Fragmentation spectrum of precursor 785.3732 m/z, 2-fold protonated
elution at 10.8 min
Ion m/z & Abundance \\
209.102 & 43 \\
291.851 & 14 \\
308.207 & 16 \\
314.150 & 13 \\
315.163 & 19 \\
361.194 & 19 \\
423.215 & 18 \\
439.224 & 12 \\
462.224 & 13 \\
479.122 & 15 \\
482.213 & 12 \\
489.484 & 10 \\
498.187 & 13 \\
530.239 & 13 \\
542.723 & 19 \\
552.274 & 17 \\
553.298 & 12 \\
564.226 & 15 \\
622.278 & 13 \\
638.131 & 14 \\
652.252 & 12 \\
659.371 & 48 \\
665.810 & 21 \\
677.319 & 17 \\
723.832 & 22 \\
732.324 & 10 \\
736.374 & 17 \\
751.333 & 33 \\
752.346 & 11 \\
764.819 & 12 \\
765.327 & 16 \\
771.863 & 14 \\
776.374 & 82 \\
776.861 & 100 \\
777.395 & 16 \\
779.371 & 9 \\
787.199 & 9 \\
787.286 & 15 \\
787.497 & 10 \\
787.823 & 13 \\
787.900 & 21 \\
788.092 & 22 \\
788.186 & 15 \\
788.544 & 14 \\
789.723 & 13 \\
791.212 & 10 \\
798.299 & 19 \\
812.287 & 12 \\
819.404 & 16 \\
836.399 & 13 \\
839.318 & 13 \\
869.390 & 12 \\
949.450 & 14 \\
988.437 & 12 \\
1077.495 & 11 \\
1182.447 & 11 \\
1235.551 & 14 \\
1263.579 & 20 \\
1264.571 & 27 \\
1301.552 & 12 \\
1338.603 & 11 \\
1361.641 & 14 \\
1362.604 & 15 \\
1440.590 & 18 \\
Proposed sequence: HAVNAEEC(+57.02)SVLQGR
Estimated confidence: tentative
Peaks accounted for:
  819.40 y7
  1077.50 y9
  1361.64 y12
  209.10 b2
  751.33 b7
  1338.60 b12
  776.37 precursor-H2O^2
  776.86 precursor-NH3^2

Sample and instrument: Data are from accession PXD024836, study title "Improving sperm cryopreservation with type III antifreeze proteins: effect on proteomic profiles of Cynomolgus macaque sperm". Conditions of this sample: organism: Macaca fascicularis; material: sperm. The protease used was trypsin. Spectra were acquired on timsTOF Pro.